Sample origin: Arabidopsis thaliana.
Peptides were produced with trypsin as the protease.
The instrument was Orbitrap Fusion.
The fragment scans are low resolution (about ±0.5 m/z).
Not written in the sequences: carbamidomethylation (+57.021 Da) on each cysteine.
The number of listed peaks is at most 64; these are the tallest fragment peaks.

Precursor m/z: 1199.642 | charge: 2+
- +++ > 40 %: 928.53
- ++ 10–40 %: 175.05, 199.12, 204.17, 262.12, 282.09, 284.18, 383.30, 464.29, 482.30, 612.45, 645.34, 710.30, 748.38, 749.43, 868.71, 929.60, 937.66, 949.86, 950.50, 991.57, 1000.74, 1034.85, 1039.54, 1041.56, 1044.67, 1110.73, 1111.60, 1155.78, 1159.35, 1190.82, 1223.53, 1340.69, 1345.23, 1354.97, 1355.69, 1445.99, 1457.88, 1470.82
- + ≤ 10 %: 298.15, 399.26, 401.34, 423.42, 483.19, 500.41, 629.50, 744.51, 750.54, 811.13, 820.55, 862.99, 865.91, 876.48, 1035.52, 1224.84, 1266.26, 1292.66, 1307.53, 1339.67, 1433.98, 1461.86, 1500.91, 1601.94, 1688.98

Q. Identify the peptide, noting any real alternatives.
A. VVVTTPLSTCNANLPSVGNLVSR, 99%

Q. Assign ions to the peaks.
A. 175.05: y_1; 199.12: b_2; 262.12: y_2; 298.15: b_3; 399.26: b_4; 482.30: b_5-18; 483.19: b_5-18 13C; 500.41: b_5; 645.34: y_6; 710.30: b_7; 744.51: y_7; 928.53: y_9; 929.60: y_9 13C; 949.86: y_18^2; 1000.74: y_19^2; 1041.56: y_10; 1190.82: precursor-18^2; 1339.67: b_13-18; 1340.69: y_13; 1470.82: b_14; 1500.91: y_14; 1601.94: y_15; 1688.98: y_16

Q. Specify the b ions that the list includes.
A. b2, b3, b4, b5, b7 and b14.

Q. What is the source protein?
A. Pollen Ole e 1 allergen and extensin family protein (At3g16660, Q9LUR8), residues 163 to 185 (shared; other genes: 1).

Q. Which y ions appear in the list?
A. y1, y2, y6, y7, y9, y10, y13, y14, y15, y16, y18 and y19.

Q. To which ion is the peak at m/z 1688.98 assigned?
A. The annotation at m/z 1688.98 is y_16, which stands for the last 16 residues (STCNANLPSVGNLVSR), charge 1+.